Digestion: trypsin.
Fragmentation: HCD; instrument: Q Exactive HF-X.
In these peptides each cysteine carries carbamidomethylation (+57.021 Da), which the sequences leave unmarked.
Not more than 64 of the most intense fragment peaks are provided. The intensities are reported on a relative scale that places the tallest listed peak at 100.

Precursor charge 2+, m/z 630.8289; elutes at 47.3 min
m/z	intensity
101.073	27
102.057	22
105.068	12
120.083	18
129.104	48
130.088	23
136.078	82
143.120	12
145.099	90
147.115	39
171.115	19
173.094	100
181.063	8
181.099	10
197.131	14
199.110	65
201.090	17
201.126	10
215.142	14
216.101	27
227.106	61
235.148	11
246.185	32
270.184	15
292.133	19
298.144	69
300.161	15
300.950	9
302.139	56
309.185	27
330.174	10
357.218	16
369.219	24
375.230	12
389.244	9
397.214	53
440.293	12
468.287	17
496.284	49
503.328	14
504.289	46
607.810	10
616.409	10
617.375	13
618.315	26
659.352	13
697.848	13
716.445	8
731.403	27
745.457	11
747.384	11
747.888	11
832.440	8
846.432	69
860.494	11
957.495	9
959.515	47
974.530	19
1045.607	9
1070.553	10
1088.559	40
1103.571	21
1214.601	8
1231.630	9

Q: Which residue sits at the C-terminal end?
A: It is lysine (K).

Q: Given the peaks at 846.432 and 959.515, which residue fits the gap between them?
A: The spacing comes out at 113.083. That corresponds to leucine or isoleucine (L/I), residue mass 113.084.

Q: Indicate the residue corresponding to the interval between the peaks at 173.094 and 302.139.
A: The gap is 129.045, which matches glutamate (E), residue mass 129.043.

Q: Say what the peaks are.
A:
147.115 y1
389.244 y3
618.315 y5
731.403 y6
846.432 y7
959.515 y8
1088.559 y9
173.094 b2
302.139 b3
129.104 y1-H2O
130.088 y1-NH3
1070.553 y9-H2O
397.214 b4-H2O
145.099 a2
102.057 immonium E

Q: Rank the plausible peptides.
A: TAEIDLNDLEK (0.99)

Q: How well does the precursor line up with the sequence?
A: Calculation gives m/z 630.8195, hence an error of +14.9 ppm.

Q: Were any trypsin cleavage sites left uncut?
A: None present.

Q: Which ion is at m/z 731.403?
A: Identity of m/z 731.403: y6 - the last 6 residues (LNDLEK), charge 1+.

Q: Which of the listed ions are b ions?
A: b2 and b3.